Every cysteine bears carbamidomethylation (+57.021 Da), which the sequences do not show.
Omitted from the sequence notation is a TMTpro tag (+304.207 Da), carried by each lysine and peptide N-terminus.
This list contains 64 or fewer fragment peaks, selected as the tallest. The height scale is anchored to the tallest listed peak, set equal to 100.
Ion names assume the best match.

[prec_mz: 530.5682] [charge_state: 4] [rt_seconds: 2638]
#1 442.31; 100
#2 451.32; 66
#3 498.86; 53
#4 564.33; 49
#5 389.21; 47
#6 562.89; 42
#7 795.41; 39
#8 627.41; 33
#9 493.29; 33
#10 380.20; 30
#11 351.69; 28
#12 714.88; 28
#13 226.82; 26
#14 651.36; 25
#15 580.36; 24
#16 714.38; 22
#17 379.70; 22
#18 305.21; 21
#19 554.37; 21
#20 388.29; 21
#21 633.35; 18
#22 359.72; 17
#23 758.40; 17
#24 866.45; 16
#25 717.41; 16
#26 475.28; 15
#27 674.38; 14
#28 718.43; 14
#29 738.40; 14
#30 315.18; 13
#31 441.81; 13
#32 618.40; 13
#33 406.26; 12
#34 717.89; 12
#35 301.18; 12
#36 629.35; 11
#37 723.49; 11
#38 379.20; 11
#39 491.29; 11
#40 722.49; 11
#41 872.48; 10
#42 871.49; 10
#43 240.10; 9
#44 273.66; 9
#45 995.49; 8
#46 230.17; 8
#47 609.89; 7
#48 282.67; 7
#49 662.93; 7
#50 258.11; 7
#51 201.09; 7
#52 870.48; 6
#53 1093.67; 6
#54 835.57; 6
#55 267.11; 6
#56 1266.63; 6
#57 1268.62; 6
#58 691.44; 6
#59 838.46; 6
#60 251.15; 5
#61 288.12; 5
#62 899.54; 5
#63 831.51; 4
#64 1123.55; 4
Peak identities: y1 +K = 451.32, y2++ +K = 442.31, y3++ +I = 498.86, y4++ +Q = 562.89, y5++ +E = 627.41, y6++ +A = 662.93, y7++ +G = 691.44, b1 +T = 406.26, b2 +S = 493.29, b3 +A = 564.33, b4 +S = 651.36, b5 +S = 738.40, b6 +G = 795.41, b7 +A = 866.45, b8 +E = 995.49, b9 +Q = 1123.55, y4-NH3++ = 554.37, y5-H2O++ = 618.40, b2-H2O = 475.28, b4-H2O = 633.35, a7 = 838.46, AE internal = 201.09, EQ-H2O internal = 240.10, EQ internal = 258.11, whole tag = 305.21
Ranking:
  TSASSGAEQIKK: 99%
Formula: C73[13C]21H162N18[15N]6O29
Error: -1.4 ppm
Share of listed intensity explained: 54%
Cleavages seen: 11 of 11
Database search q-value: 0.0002
Protein's organism: Bdellovibrio bacteriovorus
Precursor neutral mass: 2118.244 Da

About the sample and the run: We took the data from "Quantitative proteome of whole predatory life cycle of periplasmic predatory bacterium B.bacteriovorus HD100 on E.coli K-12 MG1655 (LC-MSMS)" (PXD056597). The sample derives from Bdellovibrio bacteriovorus HD100. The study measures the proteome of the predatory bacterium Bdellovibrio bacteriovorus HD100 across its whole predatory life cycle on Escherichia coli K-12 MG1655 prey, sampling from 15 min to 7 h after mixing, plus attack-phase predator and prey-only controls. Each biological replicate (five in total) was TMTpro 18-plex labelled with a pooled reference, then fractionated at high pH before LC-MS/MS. Sample conditions: strain: HD100 and K-12 MG1655; material: cell pellet; genotype: wild type; medium: Ca/HEPES buffer. Proteins were proteolysed with trypsin. Tandem mass spectra were obtained on Orbitrap Fusion Lumos.